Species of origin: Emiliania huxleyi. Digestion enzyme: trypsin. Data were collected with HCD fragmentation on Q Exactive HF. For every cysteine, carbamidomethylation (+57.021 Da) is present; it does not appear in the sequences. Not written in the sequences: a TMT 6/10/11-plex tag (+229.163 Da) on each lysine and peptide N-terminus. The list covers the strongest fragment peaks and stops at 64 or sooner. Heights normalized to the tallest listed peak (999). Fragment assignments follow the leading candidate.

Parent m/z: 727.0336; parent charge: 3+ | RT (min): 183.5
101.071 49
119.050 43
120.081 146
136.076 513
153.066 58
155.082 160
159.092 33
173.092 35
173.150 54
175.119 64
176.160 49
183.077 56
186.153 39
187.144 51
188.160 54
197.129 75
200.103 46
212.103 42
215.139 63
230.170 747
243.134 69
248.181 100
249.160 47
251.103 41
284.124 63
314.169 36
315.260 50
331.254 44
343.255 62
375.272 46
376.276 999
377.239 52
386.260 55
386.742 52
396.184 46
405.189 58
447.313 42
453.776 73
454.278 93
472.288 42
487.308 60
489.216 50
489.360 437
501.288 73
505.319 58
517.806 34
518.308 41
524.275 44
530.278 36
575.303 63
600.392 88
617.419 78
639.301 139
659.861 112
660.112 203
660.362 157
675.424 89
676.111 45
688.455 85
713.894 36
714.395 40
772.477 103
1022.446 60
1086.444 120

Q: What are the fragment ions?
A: {"376.276": "y1", "489.360": "y2", "617.419": "y3", "688.455": "y4", "377.239": "b1", "524.275": "b2", "639.301": "b3", "1086.444": "b7", "600.392": "y3-NH3", "575.303": "b3-CH4SO", "1022.446": "b7-CH4SO", "155.082": "int. TA-H2O", "173.092": "int. TA", "200.103": "int. AQ", "215.139": "int. LE-CO", "243.134": "int. LE", "314.169": "int. LEA", "101.071": "immonium Q", "120.081": "immonium F", "136.076": "immonium Y", "230.170": "cleaved tag"}

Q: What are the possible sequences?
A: FM[+15.9949]DCTADYLEAQLK
Estimated confidence: 99%
Alternative assignments: -

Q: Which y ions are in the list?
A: y1, y2, y3 and y4.